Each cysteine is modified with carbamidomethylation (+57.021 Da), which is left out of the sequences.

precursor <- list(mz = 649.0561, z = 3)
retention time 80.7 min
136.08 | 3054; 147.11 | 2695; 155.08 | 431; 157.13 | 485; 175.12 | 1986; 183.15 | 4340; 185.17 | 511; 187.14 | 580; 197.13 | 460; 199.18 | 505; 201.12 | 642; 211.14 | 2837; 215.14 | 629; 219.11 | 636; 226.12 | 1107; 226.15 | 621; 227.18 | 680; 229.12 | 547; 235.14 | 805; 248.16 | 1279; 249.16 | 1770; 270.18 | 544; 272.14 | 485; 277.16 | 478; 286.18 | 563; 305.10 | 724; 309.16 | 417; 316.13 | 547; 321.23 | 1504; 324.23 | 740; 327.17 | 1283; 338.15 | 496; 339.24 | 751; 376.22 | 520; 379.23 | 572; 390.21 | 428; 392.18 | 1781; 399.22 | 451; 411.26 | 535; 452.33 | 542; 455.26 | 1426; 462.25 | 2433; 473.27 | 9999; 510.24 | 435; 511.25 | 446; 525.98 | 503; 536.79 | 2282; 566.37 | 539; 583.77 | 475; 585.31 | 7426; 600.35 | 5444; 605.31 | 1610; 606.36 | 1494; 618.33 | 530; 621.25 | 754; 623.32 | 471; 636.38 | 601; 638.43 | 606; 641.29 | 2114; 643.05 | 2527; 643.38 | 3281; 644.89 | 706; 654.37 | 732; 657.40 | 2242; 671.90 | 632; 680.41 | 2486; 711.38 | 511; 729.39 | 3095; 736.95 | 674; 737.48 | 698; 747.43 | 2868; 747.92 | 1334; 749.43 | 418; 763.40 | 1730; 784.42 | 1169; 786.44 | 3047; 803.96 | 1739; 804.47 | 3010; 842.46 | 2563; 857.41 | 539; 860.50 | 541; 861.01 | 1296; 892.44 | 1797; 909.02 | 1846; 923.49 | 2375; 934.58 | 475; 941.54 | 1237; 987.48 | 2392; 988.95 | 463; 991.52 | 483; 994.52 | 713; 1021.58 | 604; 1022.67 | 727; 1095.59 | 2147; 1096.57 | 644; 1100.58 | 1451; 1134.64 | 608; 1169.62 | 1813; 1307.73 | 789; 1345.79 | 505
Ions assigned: 147.11 is y1 | 226.12 is internal PGA | 226.15 is b2 | 248.16 is y2 | 270.18 is b5++ | 286.18 is internal SVV | 321.23 is b3-H2O | 324.23 is internal PII | 327.17 is internal PGAT | 338.15 is internal AHE | 339.24 is b3 | 376.22 is y4 | 411.26 is internal PIIS | 452.33 is b4 | 455.26 is y5-H2O | 462.25 is y9++ | 473.27 is y5 | 606.36 is y18+++ | 636.38 is b12-NH3++ | 638.43 is b6 | 643.05 is p-H2O+++ | 643.38 is p-NH3+++ | 644.89 is b12++ | 654.37 is y13++ | 657.40 is y7 | 671.90 is b13-NH3++ | 680.41 is b13++ | 736.95 is b14++ | 747.43 is y15++ | 786.44 is y8 | 803.96 is y16++ | 804.47 is y16++ iso1 | 860.50 is y17++ | 909.02 is y18++ | 923.49 is y9 | 994.52 is y10 | 1022.67 is b10 | 1095.59 is y11 | 1307.73 is y13
Proposed peptides:
* KPIISVVLTAHEAIPGATK (99%)
Modified residues: none; Precursor mass error: +2.9 ppm; Matched intensity: 45%; Bond coverage: 16 of 18

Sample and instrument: Origin (species): Homo sapiens. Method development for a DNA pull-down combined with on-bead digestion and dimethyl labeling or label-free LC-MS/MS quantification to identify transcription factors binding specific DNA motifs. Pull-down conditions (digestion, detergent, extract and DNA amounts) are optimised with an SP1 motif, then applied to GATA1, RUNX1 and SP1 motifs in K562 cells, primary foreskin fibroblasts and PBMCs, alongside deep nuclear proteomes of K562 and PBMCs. The sample: method: label-free. The peptides come from proteins digested with trypsin. MS/MS fragmentation: HCD.